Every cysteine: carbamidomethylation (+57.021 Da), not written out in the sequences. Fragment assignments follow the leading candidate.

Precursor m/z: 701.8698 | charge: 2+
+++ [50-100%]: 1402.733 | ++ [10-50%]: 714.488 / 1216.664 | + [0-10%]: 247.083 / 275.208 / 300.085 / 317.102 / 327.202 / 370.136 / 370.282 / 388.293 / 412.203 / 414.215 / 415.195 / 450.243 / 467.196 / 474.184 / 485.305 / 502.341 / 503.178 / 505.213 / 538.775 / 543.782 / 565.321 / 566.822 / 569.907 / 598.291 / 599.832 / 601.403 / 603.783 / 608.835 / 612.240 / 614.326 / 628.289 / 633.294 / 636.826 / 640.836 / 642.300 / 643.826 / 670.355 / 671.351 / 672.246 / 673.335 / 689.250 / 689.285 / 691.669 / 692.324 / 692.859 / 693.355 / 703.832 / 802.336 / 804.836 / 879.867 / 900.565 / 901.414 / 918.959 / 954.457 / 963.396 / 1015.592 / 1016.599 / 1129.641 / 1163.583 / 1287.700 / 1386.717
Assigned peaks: y2 (275.208); y3 (388.293); y4 (502.341); y5 (601.403); y6 (714.488); y7 (900.565); y8 (1015.592); y9 (1129.641); y9^2 (565.321); y10 (1216.664); y10^2 (608.835); y11 (1287.700); b5 (503.178); b6 (689.250); b7 (802.336); b8 (901.414); y3-H2O (370.282); y4-NH3 (485.305); y10-H2O^2 (599.832); b4-H2O (370.136); parent-H2O^2 (692.859); parent-NH3^2 (693.355); parent (1402.733); int LVN (327.202); int DWL (415.195)
Proposed peptide: DASNDWLVNLKK, probability 99%
Calculated monoisotopic mass: 1401.7252 Da
Precursor error: -0.1 ppm
Share of listed intensity explained: 75%
Backbone bonds with an ion: 10 of 11
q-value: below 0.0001
From protein: Nitroreductase (SAMN05444388_11470, A0A1M5UNL2)
Position in protein: 186-197
Species: Flavobacterium johnsoniae

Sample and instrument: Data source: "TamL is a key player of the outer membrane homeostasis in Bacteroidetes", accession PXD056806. Species: Flavobacterium johnsoniae. Recorded for this sample: medium: CYE medium. Enzyme: trypsin. These spectra were measured on timsTOF Pro.